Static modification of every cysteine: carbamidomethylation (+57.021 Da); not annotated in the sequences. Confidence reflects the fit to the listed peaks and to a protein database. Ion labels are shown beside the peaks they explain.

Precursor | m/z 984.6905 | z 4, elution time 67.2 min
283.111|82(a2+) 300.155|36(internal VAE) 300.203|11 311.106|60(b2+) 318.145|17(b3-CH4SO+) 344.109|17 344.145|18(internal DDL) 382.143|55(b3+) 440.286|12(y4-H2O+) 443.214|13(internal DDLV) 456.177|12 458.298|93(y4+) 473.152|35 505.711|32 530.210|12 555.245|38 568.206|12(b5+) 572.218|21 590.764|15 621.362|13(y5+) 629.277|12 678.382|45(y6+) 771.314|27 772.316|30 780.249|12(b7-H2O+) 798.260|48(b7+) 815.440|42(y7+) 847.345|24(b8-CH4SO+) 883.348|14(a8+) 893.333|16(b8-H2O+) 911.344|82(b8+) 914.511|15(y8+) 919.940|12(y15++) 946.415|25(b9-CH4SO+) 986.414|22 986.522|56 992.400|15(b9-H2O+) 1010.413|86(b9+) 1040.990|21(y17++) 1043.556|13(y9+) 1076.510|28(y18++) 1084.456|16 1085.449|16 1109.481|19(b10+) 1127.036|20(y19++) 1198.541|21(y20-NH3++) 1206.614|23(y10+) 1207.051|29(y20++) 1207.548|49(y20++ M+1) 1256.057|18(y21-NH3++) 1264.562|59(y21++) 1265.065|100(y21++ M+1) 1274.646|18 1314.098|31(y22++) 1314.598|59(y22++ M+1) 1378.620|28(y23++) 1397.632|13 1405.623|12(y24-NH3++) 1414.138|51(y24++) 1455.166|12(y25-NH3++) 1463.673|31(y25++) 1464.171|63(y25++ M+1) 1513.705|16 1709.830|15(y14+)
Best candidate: M[Oxidation]YAGEDDLVVAEVDCTANQETCNKYEVHGYPTLK
Certainty: 99%
Runners-up: none
Modified residues: oxidation on M1 | Bonds covered: 23 of 33 | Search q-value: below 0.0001 | Organism: Entamoeba histolytica | Order taken from the database: M1-Y2, G4-E5, N18-Q19, T21-K24, P31-K34

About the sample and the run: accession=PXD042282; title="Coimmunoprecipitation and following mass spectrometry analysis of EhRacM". The sample derives from Entamoeba histolytica HM-1:IMSS. The sample: strain: HM-1:IMSS; material: trophozoites; genotype: empty vector (pEhEx-HA mock); treatment: DSP crosslinking; medium: BIS medium; extract: anti-HA co-immunoprecipitation eluate. Peptides were generated by digestion with trypsin. For these measurements the instrument was Orbitrap Fusion Lumos.